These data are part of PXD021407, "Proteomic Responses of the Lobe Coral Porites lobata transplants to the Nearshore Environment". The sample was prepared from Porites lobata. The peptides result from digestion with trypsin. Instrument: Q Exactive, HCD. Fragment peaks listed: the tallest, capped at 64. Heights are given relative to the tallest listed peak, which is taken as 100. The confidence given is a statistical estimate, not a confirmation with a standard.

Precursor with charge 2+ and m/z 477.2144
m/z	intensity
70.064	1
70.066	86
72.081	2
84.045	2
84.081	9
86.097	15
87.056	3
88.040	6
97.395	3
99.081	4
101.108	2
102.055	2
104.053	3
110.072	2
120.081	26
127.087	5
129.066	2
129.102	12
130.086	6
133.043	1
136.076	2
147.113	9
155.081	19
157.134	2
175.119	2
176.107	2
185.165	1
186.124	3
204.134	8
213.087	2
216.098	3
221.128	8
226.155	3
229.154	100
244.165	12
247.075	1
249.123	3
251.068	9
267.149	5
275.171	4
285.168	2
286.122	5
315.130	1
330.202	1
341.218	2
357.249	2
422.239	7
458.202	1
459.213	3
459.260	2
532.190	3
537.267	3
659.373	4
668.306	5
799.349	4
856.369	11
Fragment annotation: 70.066: imm(P); 120.081: imm(F); 155.081: b2; 129.102: y1-H2O; 856.369: y8; 147.113: y1; 84.081: imm(K-NH3); 204.134: y2; 422.239: y4; 88.040: imm(D); 130.086: y1-NH3; 127.087: a2; 668.306: y6; 286.122: b3; 275.171: y3; 799.349: y7; 104.053: imm(M); 537.267: y5; 532.190: b5; 186.124: y2-H2O; 129.066: int(AG); 101.108: imm(K); 247.075: int(MD)
What it could be:
* PGMMDFAGK | 0.99
Modified residues: none | Formula: C41H64N10O12S2 | Calculated mass: 952.4147 Da | Backbone bonds with an ion: 8 of 8 | Source protein: ACB domain-containing protein (PLOB_00024463, A0ABN8RTM8) | Location: 42-50 | Species: Porites lobata | Neutral mass: 952.414 Da | Order not fixed by the main ion series: none